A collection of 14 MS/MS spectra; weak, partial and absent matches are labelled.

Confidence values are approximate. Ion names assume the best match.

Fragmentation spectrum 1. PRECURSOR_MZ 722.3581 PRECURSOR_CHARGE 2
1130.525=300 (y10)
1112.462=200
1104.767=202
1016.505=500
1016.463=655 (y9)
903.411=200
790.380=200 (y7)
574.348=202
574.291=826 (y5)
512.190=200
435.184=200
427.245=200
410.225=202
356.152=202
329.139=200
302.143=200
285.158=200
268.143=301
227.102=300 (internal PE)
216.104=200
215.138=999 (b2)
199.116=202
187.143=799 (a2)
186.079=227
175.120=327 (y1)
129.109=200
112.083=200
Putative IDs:
1. TLVNPETDSPTNR, 99%
Mods: none
Calculated monoisotopic mass: 1442.7001 Da
Backbone bonds with an ion: 6 of 12

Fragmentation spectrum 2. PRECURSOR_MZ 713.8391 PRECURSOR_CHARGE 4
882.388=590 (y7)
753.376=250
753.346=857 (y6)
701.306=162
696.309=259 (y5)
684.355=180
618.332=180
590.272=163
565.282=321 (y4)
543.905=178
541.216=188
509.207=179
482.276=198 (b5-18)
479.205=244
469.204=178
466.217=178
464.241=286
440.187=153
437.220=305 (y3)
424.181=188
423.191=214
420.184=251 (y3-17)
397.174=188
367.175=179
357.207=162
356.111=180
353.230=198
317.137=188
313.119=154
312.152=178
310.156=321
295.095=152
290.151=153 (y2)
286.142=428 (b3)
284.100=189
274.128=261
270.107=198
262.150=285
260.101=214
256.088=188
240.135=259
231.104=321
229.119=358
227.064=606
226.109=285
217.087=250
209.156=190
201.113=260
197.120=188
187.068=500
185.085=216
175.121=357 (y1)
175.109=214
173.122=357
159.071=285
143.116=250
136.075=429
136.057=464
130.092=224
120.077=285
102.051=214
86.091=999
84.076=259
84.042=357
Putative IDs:
1. EGVITVEDGTGLEDELDVVEGMQFDR, 90%
Mods: none
Calculated monoisotopic mass: 2851.3069 Da
Backbone bonds with an ion: 8 of 25

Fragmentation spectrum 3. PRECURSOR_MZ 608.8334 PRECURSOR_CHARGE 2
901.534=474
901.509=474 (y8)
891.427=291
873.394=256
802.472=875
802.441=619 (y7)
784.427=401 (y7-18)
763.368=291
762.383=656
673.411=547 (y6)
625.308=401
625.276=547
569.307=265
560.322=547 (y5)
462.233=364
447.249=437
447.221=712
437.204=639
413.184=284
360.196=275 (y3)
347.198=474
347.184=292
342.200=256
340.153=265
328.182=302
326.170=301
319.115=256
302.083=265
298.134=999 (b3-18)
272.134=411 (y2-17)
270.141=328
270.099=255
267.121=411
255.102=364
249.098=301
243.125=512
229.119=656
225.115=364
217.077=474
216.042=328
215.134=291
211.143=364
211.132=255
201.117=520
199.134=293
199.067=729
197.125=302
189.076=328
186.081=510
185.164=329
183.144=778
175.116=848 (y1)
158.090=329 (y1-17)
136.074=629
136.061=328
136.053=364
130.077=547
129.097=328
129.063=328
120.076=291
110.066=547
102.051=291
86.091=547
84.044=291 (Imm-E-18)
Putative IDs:
1. DTVVELLSANR, 99%
Mods: none
Calculated monoisotopic mass: 1215.6459 Da
Backbone bonds with an ion: 6 of 10

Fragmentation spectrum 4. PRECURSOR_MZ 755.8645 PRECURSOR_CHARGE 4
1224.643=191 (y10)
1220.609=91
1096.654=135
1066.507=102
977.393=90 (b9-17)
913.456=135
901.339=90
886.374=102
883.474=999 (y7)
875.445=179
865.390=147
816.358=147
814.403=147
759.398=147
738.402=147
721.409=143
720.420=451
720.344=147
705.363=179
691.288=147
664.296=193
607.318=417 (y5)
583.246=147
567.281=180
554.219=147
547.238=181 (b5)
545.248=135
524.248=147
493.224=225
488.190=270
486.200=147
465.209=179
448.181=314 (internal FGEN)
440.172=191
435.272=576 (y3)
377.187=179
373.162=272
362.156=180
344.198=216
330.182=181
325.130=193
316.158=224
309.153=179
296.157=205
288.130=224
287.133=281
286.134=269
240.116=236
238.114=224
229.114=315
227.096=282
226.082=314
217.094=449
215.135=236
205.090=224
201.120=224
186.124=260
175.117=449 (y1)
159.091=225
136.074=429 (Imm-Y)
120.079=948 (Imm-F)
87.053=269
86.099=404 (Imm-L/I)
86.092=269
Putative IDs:
1. FC[Carbamidomethyl]APAFGENLSTTGLTEQNVYIGDIFR, 60%
2. none of these, 40%

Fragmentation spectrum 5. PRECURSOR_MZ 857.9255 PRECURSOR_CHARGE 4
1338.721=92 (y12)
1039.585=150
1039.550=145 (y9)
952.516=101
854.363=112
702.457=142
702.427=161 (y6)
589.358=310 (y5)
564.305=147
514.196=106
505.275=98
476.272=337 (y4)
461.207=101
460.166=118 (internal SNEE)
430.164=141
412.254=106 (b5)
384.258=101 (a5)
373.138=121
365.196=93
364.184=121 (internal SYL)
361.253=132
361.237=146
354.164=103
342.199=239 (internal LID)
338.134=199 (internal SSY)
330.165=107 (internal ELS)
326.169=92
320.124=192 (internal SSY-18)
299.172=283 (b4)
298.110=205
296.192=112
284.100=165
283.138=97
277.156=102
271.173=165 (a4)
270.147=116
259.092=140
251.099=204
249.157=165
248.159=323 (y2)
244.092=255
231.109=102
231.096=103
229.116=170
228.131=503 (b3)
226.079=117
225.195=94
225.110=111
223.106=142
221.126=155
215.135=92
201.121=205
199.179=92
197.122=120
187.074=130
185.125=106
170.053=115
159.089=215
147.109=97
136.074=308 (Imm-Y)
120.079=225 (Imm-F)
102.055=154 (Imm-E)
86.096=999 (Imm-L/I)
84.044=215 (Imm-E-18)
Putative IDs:
1. GGLALSNEELAQTFTEWNEGELSSYLIDITK, 85%
2. none of these, 15%
Mods: none
Calculated monoisotopic mass: 3427.6671 Da
Backbone bonds with an ion: 9 of 30

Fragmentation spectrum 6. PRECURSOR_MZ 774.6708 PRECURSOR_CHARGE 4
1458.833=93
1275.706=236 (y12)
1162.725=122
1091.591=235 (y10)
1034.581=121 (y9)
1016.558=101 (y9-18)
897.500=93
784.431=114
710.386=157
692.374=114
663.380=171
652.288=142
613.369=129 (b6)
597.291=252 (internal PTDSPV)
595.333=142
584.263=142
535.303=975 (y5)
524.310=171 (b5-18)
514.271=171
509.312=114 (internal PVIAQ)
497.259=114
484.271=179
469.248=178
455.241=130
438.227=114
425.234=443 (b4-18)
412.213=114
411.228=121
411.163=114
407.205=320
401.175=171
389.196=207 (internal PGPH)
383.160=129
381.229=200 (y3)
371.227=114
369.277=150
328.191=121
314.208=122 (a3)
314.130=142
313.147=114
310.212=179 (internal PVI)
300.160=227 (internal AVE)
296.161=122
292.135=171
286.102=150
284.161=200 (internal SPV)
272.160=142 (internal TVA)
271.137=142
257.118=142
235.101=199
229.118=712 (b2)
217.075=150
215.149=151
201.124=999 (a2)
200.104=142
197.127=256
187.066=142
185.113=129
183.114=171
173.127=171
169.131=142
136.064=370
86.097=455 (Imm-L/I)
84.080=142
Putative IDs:
1. DLITVAVEPTDSPVIAQALAGEELKPGPHK, 60%
2. none of these, 40%

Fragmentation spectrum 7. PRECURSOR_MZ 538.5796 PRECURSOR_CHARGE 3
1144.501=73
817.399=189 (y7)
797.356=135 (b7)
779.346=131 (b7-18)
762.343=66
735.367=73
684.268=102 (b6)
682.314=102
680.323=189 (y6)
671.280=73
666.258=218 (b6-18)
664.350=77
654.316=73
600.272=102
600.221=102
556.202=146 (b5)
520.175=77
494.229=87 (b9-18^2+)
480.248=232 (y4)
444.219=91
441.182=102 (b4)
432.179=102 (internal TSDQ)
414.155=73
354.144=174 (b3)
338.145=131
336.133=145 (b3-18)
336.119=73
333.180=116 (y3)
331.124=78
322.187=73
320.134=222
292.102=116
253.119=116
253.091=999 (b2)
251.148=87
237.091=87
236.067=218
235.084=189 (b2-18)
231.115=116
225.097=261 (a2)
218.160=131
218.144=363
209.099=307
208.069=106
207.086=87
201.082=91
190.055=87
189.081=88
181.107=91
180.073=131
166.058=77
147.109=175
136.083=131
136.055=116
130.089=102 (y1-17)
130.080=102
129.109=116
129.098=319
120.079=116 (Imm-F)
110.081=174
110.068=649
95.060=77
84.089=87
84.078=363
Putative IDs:
1. DHTSDQLHAEFDAK, 99%
Mods: none
Calculated monoisotopic mass: 1612.7118 Da
Backbone bonds with an ion: 9 of 13

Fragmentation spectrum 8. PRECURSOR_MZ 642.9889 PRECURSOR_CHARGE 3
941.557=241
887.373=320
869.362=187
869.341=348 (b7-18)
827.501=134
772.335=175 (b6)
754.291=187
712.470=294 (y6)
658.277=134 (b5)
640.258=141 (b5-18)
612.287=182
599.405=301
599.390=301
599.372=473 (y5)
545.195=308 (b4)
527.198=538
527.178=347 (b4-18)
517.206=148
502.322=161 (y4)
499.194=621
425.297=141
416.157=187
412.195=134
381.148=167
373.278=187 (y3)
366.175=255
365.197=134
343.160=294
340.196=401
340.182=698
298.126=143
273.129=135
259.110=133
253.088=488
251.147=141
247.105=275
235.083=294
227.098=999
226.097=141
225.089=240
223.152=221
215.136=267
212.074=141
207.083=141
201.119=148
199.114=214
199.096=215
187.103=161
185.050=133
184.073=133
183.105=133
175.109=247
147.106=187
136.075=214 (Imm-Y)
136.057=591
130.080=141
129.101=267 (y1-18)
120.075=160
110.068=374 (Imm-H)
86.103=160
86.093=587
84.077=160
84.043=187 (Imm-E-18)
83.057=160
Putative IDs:
1. EYDHINDVNDLPELLK, 99%
Mods: none
Calculated monoisotopic mass: 1925.9371 Da
Backbone bonds with an ion: 7 of 15

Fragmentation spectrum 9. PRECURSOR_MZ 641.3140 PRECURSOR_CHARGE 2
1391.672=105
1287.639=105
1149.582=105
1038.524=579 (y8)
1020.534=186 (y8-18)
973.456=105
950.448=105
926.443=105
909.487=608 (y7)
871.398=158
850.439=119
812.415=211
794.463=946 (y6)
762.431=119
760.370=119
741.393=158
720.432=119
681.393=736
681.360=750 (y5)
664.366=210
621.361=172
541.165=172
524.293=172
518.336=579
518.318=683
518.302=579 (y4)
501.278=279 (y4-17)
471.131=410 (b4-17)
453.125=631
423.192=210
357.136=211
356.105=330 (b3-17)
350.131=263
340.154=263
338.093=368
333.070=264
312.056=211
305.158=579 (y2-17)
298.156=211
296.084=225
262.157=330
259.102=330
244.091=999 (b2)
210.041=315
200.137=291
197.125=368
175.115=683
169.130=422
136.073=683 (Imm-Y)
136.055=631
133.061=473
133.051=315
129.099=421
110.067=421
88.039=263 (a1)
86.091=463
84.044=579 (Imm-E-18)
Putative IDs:
1. DQEDIYPVFR, 99%
Mods: none
Calculated monoisotopic mass: 1280.6037 Da
Backbone bonds with an ion: 5 of 9

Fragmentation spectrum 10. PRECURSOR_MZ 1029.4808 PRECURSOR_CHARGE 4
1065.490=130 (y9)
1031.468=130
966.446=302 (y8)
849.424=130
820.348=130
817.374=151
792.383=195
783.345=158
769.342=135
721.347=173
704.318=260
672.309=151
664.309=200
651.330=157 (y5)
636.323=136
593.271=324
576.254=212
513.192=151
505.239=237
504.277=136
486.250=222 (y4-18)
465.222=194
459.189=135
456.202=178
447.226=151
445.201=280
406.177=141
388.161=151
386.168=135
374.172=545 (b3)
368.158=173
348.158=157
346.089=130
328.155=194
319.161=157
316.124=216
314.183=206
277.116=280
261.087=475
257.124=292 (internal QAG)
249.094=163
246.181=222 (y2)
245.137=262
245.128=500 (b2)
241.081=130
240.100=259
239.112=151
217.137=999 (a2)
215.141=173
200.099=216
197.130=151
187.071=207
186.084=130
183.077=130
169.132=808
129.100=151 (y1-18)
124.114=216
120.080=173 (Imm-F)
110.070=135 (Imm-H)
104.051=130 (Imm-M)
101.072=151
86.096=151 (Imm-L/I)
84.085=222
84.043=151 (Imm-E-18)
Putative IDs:
1. LMEIAQQQHAQQQAGSADAQASNAKDDDVVDAEFEEVK, 60%
2. none of these, 40%

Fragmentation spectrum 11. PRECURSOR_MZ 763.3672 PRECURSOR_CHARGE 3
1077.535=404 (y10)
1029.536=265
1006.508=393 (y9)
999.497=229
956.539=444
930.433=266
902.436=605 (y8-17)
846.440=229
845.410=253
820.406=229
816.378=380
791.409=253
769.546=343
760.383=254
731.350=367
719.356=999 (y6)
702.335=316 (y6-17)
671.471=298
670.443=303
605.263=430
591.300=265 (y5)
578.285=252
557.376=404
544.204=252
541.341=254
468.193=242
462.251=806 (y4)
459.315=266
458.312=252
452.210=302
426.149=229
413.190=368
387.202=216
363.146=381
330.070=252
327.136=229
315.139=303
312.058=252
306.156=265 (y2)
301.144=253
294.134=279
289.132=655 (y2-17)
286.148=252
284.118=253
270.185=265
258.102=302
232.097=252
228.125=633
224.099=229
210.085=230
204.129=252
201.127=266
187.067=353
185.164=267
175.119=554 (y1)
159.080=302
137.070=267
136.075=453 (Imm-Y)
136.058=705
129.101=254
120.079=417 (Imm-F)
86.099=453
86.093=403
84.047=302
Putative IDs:
1. GEFYTQDGTLVASTVQEGVMR, 90%
Mods: none
Calculated monoisotopic mass: 2287.0791 Da
Backbone bonds with an ion: 7 of 20

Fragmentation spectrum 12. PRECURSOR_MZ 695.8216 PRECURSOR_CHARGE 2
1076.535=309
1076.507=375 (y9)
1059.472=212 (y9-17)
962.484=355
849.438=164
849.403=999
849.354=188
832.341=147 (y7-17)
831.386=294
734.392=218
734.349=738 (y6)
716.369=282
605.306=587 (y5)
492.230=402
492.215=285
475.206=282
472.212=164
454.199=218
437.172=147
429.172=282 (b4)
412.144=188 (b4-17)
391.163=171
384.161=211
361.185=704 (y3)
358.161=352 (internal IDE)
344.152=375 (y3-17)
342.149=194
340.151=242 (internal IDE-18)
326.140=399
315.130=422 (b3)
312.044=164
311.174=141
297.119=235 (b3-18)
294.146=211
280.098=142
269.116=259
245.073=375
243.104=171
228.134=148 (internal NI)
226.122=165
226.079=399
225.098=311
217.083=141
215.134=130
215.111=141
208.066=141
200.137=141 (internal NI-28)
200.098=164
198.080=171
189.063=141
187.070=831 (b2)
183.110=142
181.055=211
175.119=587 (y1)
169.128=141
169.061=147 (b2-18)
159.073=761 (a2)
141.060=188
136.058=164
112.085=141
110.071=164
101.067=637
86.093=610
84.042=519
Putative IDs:
1. DAQNIDELMGER, 99%
Mods: none
Calculated monoisotopic mass: 1389.6194 Da
Backbone bonds with an ion: 7 of 11

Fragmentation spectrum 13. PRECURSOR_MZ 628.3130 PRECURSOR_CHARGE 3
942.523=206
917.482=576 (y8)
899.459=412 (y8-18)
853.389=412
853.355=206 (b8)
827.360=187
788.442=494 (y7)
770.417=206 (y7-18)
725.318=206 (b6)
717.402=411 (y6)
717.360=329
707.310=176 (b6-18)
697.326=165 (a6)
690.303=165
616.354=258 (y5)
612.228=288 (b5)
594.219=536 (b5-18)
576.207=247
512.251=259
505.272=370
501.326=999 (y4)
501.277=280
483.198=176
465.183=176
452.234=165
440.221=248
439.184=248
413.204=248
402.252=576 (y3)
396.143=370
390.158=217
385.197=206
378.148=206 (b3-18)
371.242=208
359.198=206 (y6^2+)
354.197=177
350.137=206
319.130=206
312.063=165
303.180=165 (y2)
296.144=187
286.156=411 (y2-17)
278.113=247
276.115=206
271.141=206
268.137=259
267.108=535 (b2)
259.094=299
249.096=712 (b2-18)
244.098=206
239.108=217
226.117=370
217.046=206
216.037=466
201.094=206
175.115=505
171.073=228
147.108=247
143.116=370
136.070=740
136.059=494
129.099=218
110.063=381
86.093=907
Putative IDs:
1. EHEDTLAGIEATDVVQR, 99%
Mods: none
Calculated monoisotopic mass: 1881.9068 Da
Backbone bonds with an ion: 11 of 16

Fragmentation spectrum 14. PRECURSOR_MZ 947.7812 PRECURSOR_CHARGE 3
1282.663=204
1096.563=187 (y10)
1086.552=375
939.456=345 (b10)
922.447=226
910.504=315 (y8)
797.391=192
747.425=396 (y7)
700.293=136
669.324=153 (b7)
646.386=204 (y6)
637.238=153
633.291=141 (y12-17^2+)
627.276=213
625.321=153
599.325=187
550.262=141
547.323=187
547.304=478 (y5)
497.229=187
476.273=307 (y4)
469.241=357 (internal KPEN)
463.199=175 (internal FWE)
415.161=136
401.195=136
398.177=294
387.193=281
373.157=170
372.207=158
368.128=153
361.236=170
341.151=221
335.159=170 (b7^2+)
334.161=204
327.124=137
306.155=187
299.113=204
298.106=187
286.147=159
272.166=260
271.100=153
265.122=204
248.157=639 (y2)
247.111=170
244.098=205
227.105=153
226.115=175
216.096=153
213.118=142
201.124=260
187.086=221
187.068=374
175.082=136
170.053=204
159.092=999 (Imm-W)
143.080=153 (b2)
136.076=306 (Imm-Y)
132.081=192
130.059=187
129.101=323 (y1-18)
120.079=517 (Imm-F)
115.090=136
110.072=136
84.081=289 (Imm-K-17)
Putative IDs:
1. AAGDKPENGVFWESAGEGEYTVADITK, 90%
Mods: none
Calculated monoisotopic mass: 2840.3141 Da
Backbone bonds with an ion: 10 of 26

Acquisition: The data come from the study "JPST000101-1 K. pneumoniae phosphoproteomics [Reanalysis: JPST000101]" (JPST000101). This one is from Klebsiella pneumoniae. Proteins were digested with trypsin. Instrument for these spectra: TripleTOF 5600.